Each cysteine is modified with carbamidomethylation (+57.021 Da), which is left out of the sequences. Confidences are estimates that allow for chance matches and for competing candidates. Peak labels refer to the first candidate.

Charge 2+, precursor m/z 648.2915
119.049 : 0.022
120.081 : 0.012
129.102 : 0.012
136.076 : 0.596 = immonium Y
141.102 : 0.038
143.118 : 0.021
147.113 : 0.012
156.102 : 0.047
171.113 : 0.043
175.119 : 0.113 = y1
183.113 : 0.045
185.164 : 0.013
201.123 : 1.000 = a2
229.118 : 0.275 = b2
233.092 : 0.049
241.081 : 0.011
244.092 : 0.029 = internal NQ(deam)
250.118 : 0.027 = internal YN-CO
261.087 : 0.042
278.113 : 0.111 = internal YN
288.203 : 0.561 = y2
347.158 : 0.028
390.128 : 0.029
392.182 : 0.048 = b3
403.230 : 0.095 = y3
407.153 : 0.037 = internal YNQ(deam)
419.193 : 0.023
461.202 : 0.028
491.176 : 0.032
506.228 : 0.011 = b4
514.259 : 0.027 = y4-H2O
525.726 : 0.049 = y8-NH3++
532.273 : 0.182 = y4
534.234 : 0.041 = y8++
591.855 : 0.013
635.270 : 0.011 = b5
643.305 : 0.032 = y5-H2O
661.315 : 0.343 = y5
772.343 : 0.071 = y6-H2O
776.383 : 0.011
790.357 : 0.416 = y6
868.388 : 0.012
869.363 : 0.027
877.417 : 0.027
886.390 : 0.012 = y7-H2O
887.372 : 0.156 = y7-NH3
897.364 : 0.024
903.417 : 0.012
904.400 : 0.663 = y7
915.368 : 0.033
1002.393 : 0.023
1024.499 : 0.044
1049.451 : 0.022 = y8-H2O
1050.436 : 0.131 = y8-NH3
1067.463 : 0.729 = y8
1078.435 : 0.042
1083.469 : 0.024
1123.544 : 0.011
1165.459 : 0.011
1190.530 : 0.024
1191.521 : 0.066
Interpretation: DIYNQ(deam)EEDLR 99%
Mods: deamidation on Q5 | Formula: C54H82N14O23 | Mass error: +0.6 ppm | Cleavages seen: 8 of 9 | Protein match: HLA class II histocompatibility antigen, DR beta 5 chain (HLA-DRB5, Q30154)

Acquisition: The material is from Homo sapiens. Cleavage enzyme: trypsin. Method used for fragmentation: HCD.